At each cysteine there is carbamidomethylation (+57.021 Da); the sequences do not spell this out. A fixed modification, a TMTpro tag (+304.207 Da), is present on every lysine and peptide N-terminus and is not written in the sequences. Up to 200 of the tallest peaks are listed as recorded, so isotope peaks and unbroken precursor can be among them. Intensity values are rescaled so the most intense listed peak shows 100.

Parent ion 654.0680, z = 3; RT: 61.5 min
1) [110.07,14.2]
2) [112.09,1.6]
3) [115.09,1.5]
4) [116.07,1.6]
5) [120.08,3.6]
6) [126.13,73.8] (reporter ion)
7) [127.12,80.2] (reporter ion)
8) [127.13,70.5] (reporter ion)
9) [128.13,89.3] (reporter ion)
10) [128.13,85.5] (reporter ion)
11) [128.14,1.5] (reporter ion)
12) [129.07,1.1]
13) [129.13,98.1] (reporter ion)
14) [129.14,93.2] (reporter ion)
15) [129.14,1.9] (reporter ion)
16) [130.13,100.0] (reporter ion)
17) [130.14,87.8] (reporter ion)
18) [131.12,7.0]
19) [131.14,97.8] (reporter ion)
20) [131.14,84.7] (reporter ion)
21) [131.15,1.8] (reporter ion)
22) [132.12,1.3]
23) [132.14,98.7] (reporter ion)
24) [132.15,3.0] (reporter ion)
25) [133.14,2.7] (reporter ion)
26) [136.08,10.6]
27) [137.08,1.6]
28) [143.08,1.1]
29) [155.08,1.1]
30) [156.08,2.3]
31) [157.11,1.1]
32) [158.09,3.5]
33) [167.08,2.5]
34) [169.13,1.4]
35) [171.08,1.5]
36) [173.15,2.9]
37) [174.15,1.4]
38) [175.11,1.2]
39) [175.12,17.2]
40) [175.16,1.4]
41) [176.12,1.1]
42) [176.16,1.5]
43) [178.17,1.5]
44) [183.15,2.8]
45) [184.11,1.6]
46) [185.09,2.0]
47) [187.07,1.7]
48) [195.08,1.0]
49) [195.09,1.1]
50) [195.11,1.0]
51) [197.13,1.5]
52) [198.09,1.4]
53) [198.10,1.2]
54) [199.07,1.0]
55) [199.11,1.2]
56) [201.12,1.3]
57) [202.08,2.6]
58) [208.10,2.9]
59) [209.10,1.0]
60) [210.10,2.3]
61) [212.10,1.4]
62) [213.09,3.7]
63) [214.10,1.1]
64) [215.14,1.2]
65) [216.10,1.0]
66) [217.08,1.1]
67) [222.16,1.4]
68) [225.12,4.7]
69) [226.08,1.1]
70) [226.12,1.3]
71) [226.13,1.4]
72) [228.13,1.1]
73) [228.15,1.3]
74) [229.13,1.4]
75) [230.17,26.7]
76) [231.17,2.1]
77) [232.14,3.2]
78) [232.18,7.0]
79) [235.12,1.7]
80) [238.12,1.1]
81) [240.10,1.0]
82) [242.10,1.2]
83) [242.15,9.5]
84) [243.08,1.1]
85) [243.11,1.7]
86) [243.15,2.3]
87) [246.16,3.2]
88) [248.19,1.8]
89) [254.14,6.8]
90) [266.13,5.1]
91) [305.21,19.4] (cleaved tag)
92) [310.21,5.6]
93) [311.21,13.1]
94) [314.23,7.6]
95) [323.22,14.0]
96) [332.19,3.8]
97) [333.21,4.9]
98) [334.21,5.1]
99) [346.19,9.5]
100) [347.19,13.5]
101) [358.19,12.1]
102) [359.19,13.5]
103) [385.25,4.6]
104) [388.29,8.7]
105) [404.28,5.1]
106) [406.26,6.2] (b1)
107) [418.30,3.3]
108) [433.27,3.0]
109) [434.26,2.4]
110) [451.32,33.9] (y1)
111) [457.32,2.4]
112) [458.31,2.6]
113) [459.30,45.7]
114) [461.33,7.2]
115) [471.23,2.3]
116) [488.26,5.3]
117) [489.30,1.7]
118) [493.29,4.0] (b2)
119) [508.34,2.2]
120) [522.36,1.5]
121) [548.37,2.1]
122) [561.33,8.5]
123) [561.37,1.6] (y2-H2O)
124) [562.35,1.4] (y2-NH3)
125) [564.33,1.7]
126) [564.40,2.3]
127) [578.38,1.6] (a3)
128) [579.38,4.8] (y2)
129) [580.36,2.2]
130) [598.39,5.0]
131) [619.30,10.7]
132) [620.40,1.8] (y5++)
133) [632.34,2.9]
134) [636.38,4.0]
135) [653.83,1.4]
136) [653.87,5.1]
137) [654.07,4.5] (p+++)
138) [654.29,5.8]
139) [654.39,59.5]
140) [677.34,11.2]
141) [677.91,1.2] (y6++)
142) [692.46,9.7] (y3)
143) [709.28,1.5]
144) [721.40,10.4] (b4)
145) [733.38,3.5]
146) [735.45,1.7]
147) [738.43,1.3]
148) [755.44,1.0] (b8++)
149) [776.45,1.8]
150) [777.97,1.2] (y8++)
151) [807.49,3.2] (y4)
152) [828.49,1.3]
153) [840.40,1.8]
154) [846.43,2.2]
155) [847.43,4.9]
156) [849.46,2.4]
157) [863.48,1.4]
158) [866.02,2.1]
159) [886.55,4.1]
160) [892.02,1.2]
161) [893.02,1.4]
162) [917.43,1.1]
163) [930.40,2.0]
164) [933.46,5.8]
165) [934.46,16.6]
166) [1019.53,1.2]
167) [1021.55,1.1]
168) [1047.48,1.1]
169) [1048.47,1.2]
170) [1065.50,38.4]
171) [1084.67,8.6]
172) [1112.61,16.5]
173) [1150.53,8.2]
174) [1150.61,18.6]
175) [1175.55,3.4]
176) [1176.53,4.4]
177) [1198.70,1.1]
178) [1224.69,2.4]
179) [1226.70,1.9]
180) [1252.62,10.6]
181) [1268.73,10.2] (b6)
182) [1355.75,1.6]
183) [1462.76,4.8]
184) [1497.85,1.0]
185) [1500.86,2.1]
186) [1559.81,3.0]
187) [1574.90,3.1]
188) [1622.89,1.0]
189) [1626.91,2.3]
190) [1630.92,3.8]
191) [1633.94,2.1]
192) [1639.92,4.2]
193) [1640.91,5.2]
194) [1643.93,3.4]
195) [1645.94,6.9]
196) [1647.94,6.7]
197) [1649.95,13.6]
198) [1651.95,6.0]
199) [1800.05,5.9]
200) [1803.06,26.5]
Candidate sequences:
- TSIDKDIQK 90%
Precursor error: -0.0 ppm; Matched intensity: 59%; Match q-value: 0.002; From protein: Remodeling and spacing factor 1 (Rsf1, E9PWW9); Species: Mus musculus; Order not shown by the fragments: none

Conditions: Sample organism: Mus musculus. Sample details: material: chondrocytes; extract: total protein (unenriched); fraction: 09. enzyme=trypsin. The measurements were made on Orbitrap Fusion Lumos.